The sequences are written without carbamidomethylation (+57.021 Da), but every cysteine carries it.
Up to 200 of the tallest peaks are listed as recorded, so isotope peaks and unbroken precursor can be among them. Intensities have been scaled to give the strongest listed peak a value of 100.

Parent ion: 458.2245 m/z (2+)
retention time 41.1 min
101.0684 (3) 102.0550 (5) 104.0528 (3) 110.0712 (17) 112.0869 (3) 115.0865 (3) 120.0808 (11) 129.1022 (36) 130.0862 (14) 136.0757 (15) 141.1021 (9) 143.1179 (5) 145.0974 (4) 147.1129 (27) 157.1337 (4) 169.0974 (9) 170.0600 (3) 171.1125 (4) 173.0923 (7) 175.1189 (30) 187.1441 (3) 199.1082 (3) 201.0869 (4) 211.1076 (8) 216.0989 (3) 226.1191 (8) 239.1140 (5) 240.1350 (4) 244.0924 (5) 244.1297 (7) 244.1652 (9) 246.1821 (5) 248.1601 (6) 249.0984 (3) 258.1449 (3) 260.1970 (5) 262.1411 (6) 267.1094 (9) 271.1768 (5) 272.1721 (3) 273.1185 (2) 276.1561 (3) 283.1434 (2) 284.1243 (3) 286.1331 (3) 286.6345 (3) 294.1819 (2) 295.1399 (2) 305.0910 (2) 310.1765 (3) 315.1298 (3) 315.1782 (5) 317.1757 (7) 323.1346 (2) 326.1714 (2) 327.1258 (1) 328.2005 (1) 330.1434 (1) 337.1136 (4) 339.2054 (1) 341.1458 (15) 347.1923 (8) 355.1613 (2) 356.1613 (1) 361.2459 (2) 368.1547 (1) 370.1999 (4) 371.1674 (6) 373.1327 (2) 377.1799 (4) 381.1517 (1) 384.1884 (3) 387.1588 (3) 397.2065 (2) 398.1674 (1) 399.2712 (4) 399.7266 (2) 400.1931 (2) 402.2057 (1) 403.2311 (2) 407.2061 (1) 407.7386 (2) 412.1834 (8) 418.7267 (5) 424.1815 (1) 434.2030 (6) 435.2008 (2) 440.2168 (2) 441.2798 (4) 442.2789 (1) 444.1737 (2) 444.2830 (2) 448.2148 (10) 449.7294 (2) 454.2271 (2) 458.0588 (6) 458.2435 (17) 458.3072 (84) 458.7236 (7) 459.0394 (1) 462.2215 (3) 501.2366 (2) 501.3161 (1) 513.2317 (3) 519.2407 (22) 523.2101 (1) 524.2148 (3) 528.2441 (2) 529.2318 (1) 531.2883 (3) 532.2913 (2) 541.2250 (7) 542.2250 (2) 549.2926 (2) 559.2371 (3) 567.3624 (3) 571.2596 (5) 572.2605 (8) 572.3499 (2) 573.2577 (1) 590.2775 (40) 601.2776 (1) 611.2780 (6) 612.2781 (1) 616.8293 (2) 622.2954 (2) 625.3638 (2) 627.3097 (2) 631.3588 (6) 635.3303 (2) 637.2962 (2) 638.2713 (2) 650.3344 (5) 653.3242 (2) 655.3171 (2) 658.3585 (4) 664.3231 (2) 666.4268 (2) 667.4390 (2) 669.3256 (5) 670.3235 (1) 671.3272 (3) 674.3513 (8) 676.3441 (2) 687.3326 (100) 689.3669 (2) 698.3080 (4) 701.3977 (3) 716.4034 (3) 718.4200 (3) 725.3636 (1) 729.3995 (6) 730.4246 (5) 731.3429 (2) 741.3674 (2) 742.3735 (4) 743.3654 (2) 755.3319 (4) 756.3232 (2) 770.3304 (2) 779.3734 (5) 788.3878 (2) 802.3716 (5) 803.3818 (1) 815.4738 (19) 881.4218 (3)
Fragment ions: y7 = 687.3326, y6 = 590.2775, y1-H2O = 129.1022, y1 = 147.1129, y5 = 519.2407, internal-PAGD = 341.1458, y1-NH3 = 130.0862, internal-PAGDA = 412.1834, internal-PAG = 226.1191, b2-H2O = 211.1076, y3 = 347.1923, internal-PAGDAE = 541.2250, internal-AGD = 244.0924, a1 = 102.0550, y7-H2O = 669.3256, y6-H2O 2+ = 286.6345, y2 = 276.1561, y2-H2O = 258.1449, y4 = 462.2215, internal-AGDA = 315.1298, b5 = 454.2271, y5-H2O = 501.2366, internal-PAGDAE isotope = 542.2250, b4 = 397.2065, internal-GDAE = 373.1327, b3 = 326.1714, y7-H2O isotope = 670.3235
Interpretation: [Acetyl]-SVPAGDAEK 99%
Formula: C38H62N10O16; Error: -0.1 ppm; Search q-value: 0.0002; Observed mass: 914.434 Da; Order not shown by the fragments: S1-V2

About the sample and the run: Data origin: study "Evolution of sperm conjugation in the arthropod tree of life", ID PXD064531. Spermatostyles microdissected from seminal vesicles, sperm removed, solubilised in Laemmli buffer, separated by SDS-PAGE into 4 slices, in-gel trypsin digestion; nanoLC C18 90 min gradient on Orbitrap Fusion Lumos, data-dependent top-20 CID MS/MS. Recorded for this sample: organism: Cuerna striata; material: spermatostyles (pooled from several males); extract: SDS-PAGE gel slice, in-gel tryptic digest; fraction: gel slice 2. The digestion used trypsin. Instrument for these spectra: Orbitrap Fusion Lumos.